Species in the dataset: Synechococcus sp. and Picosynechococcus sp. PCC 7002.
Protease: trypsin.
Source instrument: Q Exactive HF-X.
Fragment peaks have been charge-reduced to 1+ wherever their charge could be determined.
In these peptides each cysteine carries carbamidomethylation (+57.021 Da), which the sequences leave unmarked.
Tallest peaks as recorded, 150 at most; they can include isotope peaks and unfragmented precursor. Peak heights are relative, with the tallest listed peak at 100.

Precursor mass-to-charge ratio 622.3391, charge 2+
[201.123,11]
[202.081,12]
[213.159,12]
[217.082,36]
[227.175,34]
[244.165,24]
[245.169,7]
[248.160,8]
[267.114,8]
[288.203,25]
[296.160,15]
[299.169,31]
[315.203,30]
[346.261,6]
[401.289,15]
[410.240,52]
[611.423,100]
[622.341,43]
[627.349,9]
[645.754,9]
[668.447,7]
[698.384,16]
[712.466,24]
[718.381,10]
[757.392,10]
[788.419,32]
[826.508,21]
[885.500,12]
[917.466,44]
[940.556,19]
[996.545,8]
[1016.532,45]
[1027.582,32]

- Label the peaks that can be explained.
    217.082 b2+
  288.203 y2+
  401.289 y3+
  611.423 y5+
  712.466 y6+
  826.508 y7+
  940.556 y8+
  1027.582 y9+

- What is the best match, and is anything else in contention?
  SESNNTPLLLR
Est. probability: 90%

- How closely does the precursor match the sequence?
  Computed m/z 622.3357, giving +5.5 ppm error.